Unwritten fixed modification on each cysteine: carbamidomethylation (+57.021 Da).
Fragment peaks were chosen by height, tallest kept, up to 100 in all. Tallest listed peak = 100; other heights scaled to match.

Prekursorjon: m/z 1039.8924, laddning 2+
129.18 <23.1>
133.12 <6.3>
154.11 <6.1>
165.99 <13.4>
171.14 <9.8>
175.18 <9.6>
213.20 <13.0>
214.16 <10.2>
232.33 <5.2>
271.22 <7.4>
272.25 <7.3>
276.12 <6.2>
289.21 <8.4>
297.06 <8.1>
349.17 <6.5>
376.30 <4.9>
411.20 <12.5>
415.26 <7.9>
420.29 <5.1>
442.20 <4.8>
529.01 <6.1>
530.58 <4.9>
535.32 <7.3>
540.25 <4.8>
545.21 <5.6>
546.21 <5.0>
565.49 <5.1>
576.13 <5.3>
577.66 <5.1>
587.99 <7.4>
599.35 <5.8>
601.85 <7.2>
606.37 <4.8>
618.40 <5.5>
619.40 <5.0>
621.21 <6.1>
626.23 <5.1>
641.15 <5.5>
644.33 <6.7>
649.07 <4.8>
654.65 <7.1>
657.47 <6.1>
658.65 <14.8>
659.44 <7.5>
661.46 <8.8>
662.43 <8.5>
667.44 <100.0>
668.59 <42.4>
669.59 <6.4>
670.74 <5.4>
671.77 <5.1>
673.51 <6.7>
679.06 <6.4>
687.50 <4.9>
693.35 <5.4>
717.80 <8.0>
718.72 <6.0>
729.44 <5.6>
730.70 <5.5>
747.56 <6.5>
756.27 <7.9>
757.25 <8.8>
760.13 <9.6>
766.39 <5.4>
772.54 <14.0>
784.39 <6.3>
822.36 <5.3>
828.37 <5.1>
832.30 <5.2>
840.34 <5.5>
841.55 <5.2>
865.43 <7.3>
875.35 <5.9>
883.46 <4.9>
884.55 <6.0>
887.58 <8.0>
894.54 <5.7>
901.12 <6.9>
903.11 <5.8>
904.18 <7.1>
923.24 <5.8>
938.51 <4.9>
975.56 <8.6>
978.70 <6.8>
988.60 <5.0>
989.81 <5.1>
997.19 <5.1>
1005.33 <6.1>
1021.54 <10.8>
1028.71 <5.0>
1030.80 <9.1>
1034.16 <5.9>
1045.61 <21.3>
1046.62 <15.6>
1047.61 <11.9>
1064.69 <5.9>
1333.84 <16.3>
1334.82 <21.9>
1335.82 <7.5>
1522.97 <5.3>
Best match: EDKSSDSSSSPAGGMGGMGGMM[+15.9949]
Estimated confidence: probable
Alternative assignments: EDKSSDSSSSPAGGMGGMGGM[+15.9949]M (outside chance)
These differ only in where the modification sits.
PTMs: oxidation on M22; Mass error: +0.3 ppm; Intensity explained: 9%; Backbone bonds with an ion: 6 of 21; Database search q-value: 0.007; Observed mass: 2077.770 Da
Assignments (first sequence): 165.99 is y_1 | 297.06 is y_2 | 411.20 is y_4 | 442.20 is b_4-H2O | 599.35 is y_6 | 644.33 is b_6-H2O | 923.24 is b_9 | 975.56 is y_21^2+ | 1030.80 is parent-H2O^2+

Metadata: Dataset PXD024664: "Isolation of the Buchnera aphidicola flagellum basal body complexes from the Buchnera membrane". Organism(s): Buchnera aphidicola str. APS (Acyrthosiphon pisum). The sample: strain: APS (symbiont of Acyrthosiphon pisum); material: Buchnera cells isolated from pea aphids; host: Acyrthosiphon pisum line LSR1, 4th instar. Proteins were subjected to digestion with trypsin. The measurements were made on Orbitrap Fusion. The fragment scans are low resolution (about ±0.5 m/z).